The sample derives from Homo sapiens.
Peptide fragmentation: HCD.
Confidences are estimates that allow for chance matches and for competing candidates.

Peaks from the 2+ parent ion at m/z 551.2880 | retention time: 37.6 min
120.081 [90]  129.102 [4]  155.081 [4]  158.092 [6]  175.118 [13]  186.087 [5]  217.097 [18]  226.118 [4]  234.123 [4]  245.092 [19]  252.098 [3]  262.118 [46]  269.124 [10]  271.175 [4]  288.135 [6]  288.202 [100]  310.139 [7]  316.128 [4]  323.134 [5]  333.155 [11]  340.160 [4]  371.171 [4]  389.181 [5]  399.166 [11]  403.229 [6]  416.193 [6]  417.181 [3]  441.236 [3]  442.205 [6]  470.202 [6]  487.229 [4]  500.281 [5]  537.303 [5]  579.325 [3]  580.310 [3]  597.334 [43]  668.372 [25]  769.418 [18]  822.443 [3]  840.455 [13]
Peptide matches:
1. FNATAPPDLR, very strong, 99%
Modified residues: none | Calculated mass: 1100.5615 Da | Precursor mass error: -0.0 ppm | Cleavages seen: 8 of 9 | Source protein: Histamine N-methyltransferase (HNMT, P50135) | Residues: 250-259 | Species: Homo sapiens | Observed mass: 1100.561 Da | Residues the ladder does not order: F1-N2
Annotated peaks:
120.08: Imm-F
158.09: y1-NH3
175.12: y1
186.09: int(NA)
234.12: a2
245.09: b2-NH3
262.12: b2
271.18: y2-NH3
288.20: y2
310.14: int(PPD)
316.13: b3-NH3
333.16: b3
403.23: y3
416.19: b4-H2O
487.23: b5-H2O
500.28: y4
579.33: y5-H2O
580.31: y5-NH3
597.33: y5
668.37: y6
769.42: y7
822.44: y8-H2O
840.46: y8